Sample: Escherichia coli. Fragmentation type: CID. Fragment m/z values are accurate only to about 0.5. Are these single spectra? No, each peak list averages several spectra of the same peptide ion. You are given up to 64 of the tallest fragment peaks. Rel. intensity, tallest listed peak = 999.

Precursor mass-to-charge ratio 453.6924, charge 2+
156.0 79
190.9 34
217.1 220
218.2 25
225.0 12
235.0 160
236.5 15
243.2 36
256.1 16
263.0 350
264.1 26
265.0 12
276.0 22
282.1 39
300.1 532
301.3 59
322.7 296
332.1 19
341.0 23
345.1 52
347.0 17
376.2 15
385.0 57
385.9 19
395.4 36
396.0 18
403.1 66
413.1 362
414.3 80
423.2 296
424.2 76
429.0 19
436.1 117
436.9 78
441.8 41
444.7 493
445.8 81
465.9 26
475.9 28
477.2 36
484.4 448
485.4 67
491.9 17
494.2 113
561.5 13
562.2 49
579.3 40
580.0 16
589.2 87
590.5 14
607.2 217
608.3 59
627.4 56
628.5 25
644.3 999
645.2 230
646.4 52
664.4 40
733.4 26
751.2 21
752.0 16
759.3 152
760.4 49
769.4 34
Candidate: FDC(+57.02)ALGSH
Estimated probability: 99%
PTMs: carbamidomethylation on C3 | Elemental formula: C38H55N11O13S | Calculated monoisotopic mass: 905.3702 Da | Share of listed intensity explained: 78% | From protein: Putative acyl-CoA dehydrogenase AidB (aidB, P33224)
Fragment assignments: 156.0: y1, 235.0: a2, 243.2: y2, 263.0: b2, 282.1: y3-H2O, 300.1: y3, 322.7: y6++, 413.1: y4, 414.3: y4 13C, 423.2: b3, 424.2: b3 13C, 444.7: p-H2O++, 484.4: y5, 485.4: y5 13C, 494.2: b4, 589.2: b5-H2O, 607.2: b5, 608.3: b5 13C, 644.3: y6, 645.2: y6 13C, 664.4: b6, 733.4: b7-H2O, 751.2: b7, 759.3: y7, 760.4: y7 13C